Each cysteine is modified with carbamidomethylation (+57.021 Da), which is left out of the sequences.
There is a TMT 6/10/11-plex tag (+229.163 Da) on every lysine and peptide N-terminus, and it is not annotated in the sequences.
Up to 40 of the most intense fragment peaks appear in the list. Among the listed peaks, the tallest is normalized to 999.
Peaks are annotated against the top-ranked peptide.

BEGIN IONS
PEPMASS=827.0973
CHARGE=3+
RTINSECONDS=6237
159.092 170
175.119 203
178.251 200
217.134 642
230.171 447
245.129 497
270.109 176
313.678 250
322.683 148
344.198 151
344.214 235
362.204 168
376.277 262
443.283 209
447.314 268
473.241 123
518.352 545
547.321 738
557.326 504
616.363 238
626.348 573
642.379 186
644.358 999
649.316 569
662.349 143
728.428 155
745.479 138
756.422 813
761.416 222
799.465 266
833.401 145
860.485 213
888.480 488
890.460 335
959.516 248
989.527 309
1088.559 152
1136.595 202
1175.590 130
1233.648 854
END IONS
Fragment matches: y1+ +R (175.119), y5+ (547.321), y6+ +D (662.349), y7+ +V (761.416), y8+ +E (890.460), y9+ +V (989.527), y10+ +F (1136.595), y11+ +P (1233.648), b1+ +N (344.214), b2+ +V (443.283), b3+ +N (557.326), b4+ +S (644.358), b6+ +PF (888.480), b7+ +A (959.516), b8+ +E (1088.559), b9+ +S (1175.590), b4-H2O+ (626.348), a4+ (616.363), a6+ (860.485), PF-CO internal (217.134), PF internal (245.129), PFV internal (344.198), PFVE internal (473.241), whole tag (230.171)
Ranked matches:
* NVNSPFAESAPFVEVDGTTLR (secure)
PTMs: only the fixed ones | Theoretical neutral mass: 2478.2594 Da | Mass error: +4.3 ppm | Bond coverage: 16 of 20 | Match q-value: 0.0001 | Protein's organism: Desulfitobacterium hafniense | Observed mass: 2478.270 Da | Order not fixed by the main ion series: P5-F6, G17-L20

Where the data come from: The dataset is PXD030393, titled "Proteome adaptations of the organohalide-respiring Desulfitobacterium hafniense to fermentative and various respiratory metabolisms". Source organism: Desulfitobacterium hafniense DCB-2. The sample: strain: DCB-2; material: cells; extract: OFF-Gel peptide fraction; fraction: 01. The protein sample was treated with trypsin for digestion. Acquisition details: instrument Orbitrap Fusion Lumos, fragmentation HCD.